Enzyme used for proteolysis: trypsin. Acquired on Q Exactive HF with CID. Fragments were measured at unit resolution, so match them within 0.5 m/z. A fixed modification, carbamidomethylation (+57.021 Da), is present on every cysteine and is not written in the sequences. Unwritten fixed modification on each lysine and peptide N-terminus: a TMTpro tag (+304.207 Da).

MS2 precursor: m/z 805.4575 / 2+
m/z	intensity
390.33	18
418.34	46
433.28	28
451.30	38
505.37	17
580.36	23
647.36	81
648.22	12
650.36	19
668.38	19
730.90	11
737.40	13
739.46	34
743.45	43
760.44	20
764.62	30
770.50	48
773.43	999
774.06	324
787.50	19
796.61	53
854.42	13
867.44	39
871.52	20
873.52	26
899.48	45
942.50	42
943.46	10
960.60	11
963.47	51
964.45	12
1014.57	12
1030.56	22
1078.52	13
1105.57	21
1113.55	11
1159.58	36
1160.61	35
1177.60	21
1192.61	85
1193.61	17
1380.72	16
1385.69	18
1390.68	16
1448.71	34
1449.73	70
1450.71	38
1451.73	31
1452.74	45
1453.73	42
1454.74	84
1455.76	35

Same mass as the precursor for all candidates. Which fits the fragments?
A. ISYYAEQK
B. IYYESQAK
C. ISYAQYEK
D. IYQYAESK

C, peptide ISYAQYEK. For the b and y ions, the match counts are 9 for A, 9 for B, 14 for C and 5 for D.

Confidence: very high, 99%
Assigned peaks:
451.30: y1
580.36: y2
743.45: y3
871.52: y4
942.50: y5
1105.57: y6
1192.61: y7
418.34: b1
668.38: b3
739.46: b4
867.44: b5
1030.56: b6
1159.58: b7
433.28: y1-H2O
650.36: b3-H2O
390.33: a1
796.61: prec-H2O^2
943.46: y5 iso1
1193.61: y7 iso1